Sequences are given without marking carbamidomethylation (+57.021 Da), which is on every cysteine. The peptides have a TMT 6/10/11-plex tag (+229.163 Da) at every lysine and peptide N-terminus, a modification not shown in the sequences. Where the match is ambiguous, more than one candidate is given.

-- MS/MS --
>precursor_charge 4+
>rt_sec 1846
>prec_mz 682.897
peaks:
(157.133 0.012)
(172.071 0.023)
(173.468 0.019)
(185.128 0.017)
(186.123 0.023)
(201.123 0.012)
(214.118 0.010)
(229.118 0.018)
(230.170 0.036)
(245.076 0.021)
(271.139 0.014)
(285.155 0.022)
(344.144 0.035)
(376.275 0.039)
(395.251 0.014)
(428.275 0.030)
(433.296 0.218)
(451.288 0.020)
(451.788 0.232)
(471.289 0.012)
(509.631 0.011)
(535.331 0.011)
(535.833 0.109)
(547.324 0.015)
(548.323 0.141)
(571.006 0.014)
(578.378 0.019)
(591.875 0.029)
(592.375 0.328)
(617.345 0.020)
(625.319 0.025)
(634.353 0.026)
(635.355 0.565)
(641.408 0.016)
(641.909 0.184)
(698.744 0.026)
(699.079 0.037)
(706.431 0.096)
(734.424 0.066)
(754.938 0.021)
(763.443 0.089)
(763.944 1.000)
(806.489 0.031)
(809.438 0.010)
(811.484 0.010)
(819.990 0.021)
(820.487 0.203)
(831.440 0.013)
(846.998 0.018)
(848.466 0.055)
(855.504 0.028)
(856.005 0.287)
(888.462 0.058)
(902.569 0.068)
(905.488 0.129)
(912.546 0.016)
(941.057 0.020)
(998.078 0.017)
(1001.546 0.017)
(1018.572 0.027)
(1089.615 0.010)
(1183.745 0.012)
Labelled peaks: 376.275: y1 +K, 433.296: y2 +G, 548.323: y3 +D, 635.355: y4 +S, 734.424: y5 +V, 848.466: y6 +N, 905.488: y7 +G, 1018.572: y8 +L, 1089.615: y9 +A, 902.569: b4, 451.788: b4++, 535.833: b6++ +PA, 1183.745: b7 +L, 592.375: b7++, 641.909: b8++ +V, 706.431: b9++ +E, 763.944: b10++ +D, 820.487: b11++ +I, 856.005: b12++ +A, 912.546: b13++ +L, 941.057: b14++ +G, 998.078: b15++ +N, 617.345: y4-H2O, 831.440: y6-NH3, 888.462: y7-NH3, 1001.546: y8-NH3, 754.938: b10-H2O++, 811.484: b11-H2O++, 846.998: b12-H2O++, 157.133: int AL-CO, 172.071: int GN, 185.128: int AL, 186.123: int NV-CO, 201.123: int LD-CO, 214.118: int NV, 229.118: int LD, 245.076: int ED, 271.139: int GNV, 285.155: int LGN, 344.144: int VED, 625.319: int PALVED, 230.170: tag ion
Proposed sequence: SKLDPALVEDIALGNVSDGK, probability 0.99
Modified residues: only the fixed ones
Molecular formula: C112[13C]12H209N26[15N]3O38
Calculated monoisotopic mass: 2727.5627 Da
Share of listed intensity explained: 90%
Bonds covered: 15 of 19
Protein: 3-ketoacyl-CoA thiolase-like protein (CTHT_0064710, G0SG18)
Position in protein: 68-87
Neutral mass: 2727.559 Da

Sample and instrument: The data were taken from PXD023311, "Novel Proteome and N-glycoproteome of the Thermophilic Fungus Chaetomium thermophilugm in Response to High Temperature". Source organism: Thermochaetoides thermophila. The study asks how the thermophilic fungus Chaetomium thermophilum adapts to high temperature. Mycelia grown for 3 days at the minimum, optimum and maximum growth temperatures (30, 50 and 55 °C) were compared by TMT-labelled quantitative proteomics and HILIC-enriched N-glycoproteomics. Experimental condition: strain: CGMCC 3.17990; material: mycelium; medium: CCM medium; time: 3 days growth; temperature: 30, 50 and 55 °C mixed in one TMT set; fraction: 1. Digestion was done with trypsin. The fragmentation method was HCD, and the measurements were made on Q Exactive Plus.